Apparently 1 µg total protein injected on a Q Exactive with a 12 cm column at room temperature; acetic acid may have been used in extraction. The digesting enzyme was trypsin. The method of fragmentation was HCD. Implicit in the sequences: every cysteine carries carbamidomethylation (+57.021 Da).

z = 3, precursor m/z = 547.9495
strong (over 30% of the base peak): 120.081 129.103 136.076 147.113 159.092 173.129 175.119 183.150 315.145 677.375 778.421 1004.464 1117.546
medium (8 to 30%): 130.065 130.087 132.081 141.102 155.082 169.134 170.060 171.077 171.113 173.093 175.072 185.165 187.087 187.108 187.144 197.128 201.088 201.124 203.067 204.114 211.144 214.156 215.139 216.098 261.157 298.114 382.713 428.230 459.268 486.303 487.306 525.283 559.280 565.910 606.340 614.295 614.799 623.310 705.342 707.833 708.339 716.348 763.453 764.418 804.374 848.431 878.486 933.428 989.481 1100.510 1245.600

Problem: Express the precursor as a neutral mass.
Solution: First m/z − 1.00728, then × 3: 1640.827 Da.

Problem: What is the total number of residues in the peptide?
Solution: It has 13 residues.

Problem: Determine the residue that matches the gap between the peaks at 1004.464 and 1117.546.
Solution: Delta = 113.082; match: leucine or isoleucine (L/I) (residue mass 113.084).

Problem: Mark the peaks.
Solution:
| m/z | ion |
|---|---|
| 147.11 | y1 +K |
| 261.16 | y2 +N |
| 933.43 | y7 |
| 1004.46 | y8 +A |
| 1117.55 | y9 +I |
| 559.28 | y9^2 |
| 1245.60 | y10 +Q |
| 623.31 | y10^2 |
| 716.35 | y11^2 +W |
| 211.14 | b2 +PI |
| 525.28 | b4 +WQ |
| 129.10 | y1-H2O |
| 130.09 | y1-NH3 |
| 187.09 | y3-NH3^2 |
| 614.30 | y10-H2O^2 |
| 614.80 | y10-NH3^2 |
| 707.83 | y11-NH3^2 |
| 183.15 | a2 |
| 428.23 | internal IWQ |
| 159.09 | immonium W |
| 708.34 | y11-NH3^2 iso1 |

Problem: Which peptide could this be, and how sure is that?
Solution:
  PIWQIAEEREENK: 0.99

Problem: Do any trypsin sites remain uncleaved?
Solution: 1 left uncut: after R9.

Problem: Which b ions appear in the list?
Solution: b2 and b4.

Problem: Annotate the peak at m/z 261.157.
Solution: Ion: y2. m/z: 261.157. Corresponds to the last 2 residues (NK), charge 1+.

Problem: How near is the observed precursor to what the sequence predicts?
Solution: Using the theoretical m/z of 547.9459, one obtains an error of +6.6 ppm.